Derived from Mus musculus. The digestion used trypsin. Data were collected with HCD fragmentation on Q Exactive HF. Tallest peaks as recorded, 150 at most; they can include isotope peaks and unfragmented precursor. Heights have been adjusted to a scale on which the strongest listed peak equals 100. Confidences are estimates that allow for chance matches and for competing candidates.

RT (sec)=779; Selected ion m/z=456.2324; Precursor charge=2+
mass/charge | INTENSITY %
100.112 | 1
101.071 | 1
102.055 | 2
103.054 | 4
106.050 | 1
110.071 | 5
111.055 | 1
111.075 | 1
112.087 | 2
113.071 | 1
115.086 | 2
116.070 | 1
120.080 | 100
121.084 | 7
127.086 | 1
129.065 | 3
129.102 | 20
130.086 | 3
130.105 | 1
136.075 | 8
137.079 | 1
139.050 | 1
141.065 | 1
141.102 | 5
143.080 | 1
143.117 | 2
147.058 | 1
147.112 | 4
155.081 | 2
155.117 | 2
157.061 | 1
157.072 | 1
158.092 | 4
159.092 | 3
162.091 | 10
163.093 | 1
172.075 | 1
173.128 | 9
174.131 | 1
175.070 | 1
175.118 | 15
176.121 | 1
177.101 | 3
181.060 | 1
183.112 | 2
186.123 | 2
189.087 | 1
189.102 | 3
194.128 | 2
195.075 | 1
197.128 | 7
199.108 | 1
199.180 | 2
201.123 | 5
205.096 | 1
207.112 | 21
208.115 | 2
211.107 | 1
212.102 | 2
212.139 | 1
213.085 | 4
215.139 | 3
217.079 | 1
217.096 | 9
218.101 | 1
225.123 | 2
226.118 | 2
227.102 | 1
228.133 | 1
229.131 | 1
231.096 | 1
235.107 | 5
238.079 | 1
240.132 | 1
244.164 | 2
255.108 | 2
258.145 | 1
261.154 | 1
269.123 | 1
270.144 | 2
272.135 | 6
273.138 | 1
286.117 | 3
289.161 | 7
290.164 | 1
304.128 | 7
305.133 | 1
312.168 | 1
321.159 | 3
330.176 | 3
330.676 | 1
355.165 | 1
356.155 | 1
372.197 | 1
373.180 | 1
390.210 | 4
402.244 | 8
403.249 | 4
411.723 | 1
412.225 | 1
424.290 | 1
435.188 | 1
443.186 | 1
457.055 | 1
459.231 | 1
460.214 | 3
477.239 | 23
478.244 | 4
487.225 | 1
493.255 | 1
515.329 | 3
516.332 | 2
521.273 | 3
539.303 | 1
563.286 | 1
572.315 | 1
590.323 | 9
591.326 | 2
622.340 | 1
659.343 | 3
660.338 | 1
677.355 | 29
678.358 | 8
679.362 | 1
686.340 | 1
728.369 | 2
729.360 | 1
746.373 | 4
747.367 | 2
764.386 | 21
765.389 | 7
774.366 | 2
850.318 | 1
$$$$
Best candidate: FSSLSTNR
Estimated probability: 99%
Could also be: none in contention
Elemental formula: C38H62N12O14; Calculated monoisotopic mass: 910.4508 Da; Precursor mass error: -0.7 ppm; Share of listed intensity explained: 65%; Organism: Mus musculus; Neutral mass: 910.450 Da; Termini: one end was not made by the enzyme; Residues whose order the peaks leave open: none
Fragment ions:
Imm-F 120.080
y6 677.355
y4 477.239
y7 764.386
a2 207.112
y1 175.118
int. SL-CO 173.128
b2-H2O 217.096
y5 590.323
y6 M+1 678.358
y2 289.161
y7 M+1 765.389
Imm-F M+1 121.084
b3-H2O 304.128
y2-NH3 272.135
b2 235.107
int. SL 201.123
y4 M+1 478.244
y1-NH3 158.092
y3 390.210
y7-H2O 746.373
y6-H2O++ 330.176
y4-NH3 460.214
y6-H2O 659.343
Imm-R-NH3 112.087
a2 M+1 208.115
int. SL-H2O 183.112
y7-NH3 747.367
y5 M+1 591.326
int. ST 189.087
int. SS-H2O 157.061
y2 M+1 290.164
int. SS 175.070
y3-NH3 373.180
y1 M+1 176.121
y2-NH3 M+1 273.138
y4-H2O 459.231
y6 M+2 679.362
y6-H2O++ M+1 330.676
b2-H2O M+1 218.101
y5-H2O 572.315
b3-H2O M+1 305.133
y3-H2O 372.197
int. SL-CO M+1 174.131